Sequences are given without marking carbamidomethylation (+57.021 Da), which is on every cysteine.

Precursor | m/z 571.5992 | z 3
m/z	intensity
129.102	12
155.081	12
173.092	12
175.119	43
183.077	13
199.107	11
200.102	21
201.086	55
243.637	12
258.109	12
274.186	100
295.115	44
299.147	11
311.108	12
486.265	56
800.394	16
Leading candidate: GAAEGQAAAADGGAEPDVR
Certainty: 90%
Modified residues: none
Source protein: tRNA nucleotidyltransferase/poly(A) polymerase RNA and SrmB- binding domain-containing protein (CHLRE_17g726000v5, A0A2K3CQM4)
Protein's organism: Chlamydomonas reinhardtii
Neutral mass: 1711.776 Da
Fragment ions: 173.092 is int. AE-CO; 175.119 is y1; 183.077 is int. AE-H2O; 200.102 is b3; 201.086 is int. AE; 243.637 is y4++; 258.109 is int. AEG; 274.186 is y2; 486.265 is y4; 800.394 is y8

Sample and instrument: Taxon: Chlamydomonas reinhardtii. Sample conditions: material: soluble secretome of mating gametes; extract: SDS-PAGE gel slice, tryptic digest. Protease: trypsin. Data were collected on Orbitrap Fusion.